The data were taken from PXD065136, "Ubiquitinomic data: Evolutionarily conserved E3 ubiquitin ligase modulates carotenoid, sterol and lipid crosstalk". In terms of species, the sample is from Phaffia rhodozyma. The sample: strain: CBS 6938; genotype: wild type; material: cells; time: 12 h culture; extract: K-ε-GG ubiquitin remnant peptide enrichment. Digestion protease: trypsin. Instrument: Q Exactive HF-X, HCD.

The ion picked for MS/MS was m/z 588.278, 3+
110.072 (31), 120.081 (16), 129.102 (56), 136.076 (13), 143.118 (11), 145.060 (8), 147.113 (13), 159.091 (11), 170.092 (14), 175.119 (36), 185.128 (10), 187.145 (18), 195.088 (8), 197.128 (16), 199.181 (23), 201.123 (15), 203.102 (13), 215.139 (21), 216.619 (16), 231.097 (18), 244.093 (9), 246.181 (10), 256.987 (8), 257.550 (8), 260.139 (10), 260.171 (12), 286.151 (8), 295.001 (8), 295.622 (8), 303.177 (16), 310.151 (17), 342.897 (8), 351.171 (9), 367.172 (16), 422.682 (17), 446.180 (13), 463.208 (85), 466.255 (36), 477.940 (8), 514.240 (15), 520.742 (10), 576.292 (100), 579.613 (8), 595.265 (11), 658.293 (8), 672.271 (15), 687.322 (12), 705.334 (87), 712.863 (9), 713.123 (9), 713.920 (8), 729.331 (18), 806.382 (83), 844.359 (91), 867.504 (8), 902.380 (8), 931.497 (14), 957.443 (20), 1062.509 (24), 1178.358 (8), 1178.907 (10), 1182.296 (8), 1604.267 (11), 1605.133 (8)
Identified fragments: 175.119 = y1 | 303.177 = y2 | 463.208 = y3 | 576.292 = y4 | 705.334 = y5 | 806.382 = y6 | 310.151 = b3 | 367.172 = b4 | 514.240 = b5 | 658.293 = b7 | 729.331 = b8 | 844.359 = b9 | 422.682 = b9++ | 957.443 = b10 | 286.151 = y2-NH3 | 446.180 = y3-NH3 | 687.322 = y5-H2O | 520.742 = b11-H2O++ | 145.060 = internal SG | 187.145 = internal LT-CO | 195.088 = internal HG | 197.128 = internal LT-H2O | 203.102 = internal TE-CO | 215.139 = internal LT | 231.097 = internal TE | 244.093 = internal GAD | 110.072 = imm H | 120.081 = imm F
Potential peptides:
#1 ATHGFSGADLTEIC[+57.0215]QR (secure)
Theoretical neutral mass: 1761.8104 Da
Explained intensity: 64%
Bond coverage: 12 of 15
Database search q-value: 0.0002
Source protein: Aaa atpase (A0A0F7SSW6)
Protein positions: 680-695
Organism: Phaffia rhodozyma
Precursor neutral mass: 1761.812 Da
Order not fixed by the main ion series: A1-H3, S6-G7